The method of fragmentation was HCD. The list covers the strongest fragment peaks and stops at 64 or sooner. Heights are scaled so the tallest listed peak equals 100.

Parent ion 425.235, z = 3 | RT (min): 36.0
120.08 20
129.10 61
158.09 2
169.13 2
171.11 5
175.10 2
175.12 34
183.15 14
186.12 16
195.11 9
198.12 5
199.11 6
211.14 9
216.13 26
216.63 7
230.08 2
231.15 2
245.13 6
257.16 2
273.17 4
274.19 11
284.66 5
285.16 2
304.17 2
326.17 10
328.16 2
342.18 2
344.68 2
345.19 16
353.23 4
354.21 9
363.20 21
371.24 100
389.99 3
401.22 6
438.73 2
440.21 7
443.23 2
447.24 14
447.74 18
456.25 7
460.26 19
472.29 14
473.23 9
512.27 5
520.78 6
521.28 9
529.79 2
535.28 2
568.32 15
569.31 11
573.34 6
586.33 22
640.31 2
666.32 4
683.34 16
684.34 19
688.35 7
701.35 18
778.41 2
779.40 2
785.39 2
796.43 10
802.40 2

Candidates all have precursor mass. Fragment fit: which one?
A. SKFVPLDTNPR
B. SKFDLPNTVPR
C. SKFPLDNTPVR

C fits best.

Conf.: very strong
Assignments: 371.24 = y3, 175.12 = y1, 216.13 = b2, 586.33 = y5, 363.20 = b3, 120.08 = imm. F, 460.26 = b4, 684.34 = y6-NH3, 701.35 = y6, 447.74 = y8-NH3++, 345.19 = b3-H2O, 186.12 = y3++, 683.34 = y6-H2O, 568.32 = y5-H2O, 447.24 = y8-H2O++, 183.15 = internal PL-CO, 472.29 = y4, 274.19 = y2, 569.31 = y5-NH3, 326.17 = internal PLD, 796.43 = y7-H2O, 211.14 = internal PL, 521.28 = y9-NH3++, 354.21 = y3-NH3, 688.35 = b6, 440.21 = internal PLDN, 456.25 = y8++, 245.13 = internal FP, 520.78 = y9-H2O++, 573.34 = b5, 199.11 = b2-NH3, 284.66 = y5-H2O++, 198.12 = b2-H2O, 353.23 = y3-H2O, 785.39 = b7-NH3, 230.08 = internal DN, 529.79 = y9++, 285.16 = y5-NH3++, 802.40 = b7, 443.23 = b4-NH3, 257.16 = y2-NH3, 158.09 = y1-NH3, 344.68 = b6++, 342.18 = y6-H2O++